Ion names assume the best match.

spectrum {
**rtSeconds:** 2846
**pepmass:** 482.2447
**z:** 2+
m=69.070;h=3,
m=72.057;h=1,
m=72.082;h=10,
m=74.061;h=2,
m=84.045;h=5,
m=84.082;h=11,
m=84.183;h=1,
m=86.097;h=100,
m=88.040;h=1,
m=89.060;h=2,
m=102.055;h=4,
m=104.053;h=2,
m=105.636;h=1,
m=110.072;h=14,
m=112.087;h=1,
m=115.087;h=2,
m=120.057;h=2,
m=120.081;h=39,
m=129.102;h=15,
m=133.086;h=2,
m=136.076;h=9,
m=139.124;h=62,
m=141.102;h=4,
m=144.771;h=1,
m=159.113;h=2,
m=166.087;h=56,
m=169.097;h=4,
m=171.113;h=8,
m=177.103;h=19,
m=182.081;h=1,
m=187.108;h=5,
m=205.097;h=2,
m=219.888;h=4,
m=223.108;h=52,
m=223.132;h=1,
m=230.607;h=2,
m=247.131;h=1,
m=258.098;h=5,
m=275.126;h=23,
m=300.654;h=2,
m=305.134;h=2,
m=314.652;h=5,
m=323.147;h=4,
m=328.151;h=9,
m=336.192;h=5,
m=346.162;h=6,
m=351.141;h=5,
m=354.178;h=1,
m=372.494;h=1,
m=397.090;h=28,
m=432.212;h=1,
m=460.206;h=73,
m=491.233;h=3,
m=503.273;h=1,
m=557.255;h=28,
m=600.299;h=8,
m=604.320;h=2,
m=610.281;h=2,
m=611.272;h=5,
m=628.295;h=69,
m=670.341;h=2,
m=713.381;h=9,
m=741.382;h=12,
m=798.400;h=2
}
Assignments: 86.097: L/I immonium; 110.072: H immonium; 120.081: F immonium; 141.102: internal-PA-CO; 166.087: y1; 169.097: internal-PA; 171.113: internal-IG; 205.097: y2-H2O; 223.108: y2; 230.607: b4(2+); 247.131: a2; 275.126: b2; 314.652: b6(2+); 323.147: internal-HAN; 328.151: b3-H2O; 336.192: y3; 346.162: b3; 354.178: internal-ANPA; 432.212: a4; 460.206: b4; 557.255: b5; 600.299: a6; 610.281: b6-H2O; 611.272: b6-NH3; 628.295: b6; 713.381: a7; 741.382: b7; 798.400: b8
Hits: {"HHANPAIGF": "firm"}
PTMs: none
Chemical formula: C44H62N14O11
Mass error: +2.7 ppm
Matched intensity: 71%
Bonds covered: 7 of 8
Organism: Homo sapiens
Residues whose order the peaks leave open: none

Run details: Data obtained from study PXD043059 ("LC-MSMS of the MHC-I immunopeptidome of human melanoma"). The biological source of the sample is Homo sapiens. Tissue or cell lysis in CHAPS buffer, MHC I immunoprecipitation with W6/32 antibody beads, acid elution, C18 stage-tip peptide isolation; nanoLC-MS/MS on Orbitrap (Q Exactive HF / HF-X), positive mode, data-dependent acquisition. Conditions of this sample: extract: MHC class I immunoprecipitated peptides. The peptides went into the measurement without being digested by a protease.